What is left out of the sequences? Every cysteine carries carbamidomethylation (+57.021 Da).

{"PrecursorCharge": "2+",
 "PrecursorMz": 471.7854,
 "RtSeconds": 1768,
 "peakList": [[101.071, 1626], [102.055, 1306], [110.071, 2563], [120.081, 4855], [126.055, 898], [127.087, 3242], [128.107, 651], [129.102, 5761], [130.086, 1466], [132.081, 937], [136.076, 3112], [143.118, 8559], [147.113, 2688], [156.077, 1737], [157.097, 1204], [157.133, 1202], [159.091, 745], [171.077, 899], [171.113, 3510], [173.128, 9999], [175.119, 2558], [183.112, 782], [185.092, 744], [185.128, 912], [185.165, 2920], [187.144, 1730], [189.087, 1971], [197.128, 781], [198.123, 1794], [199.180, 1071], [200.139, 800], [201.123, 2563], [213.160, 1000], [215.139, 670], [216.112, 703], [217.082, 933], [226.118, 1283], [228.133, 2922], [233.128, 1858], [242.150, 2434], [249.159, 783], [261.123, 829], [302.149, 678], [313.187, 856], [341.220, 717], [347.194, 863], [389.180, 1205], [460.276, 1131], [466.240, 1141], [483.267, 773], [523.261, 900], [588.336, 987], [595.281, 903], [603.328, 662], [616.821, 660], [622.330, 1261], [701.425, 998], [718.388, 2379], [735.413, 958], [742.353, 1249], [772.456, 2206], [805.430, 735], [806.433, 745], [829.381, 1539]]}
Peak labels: 147.113 y1, 347.194 y3, 460.276 y4, 588.336 y5, 701.425 y6, 772.456 y7, 171.113 b2, 242.150 b3, 129.102 y1-H2O, 130.086 y1-NH3, 143.118 a2, 313.187 internal-ALQ, 101.071 Imm-Q, 102.055 Imm-E
Proposed sequence: GLALQLAEK, confident
Modifications: none
Calculated monoisotopic mass: 941.5546 Da
Mass error: +1.8 ppm
Bonds covered: 6 of 8
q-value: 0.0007
Neutral mass: 941.556 Da
Order not shown by the fragments: G1-L2, A7-E8

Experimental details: The sample was taken from Arabidopsis thaliana. Sample conditions: material: anthers; time: flower stage 12-15; genotype: QQS overexpression (35S:QQS-GFP); extract: anti-GFP immunoprecipitation. Digest: trypsin. Spectra from LTQ, fragmentation method HCD.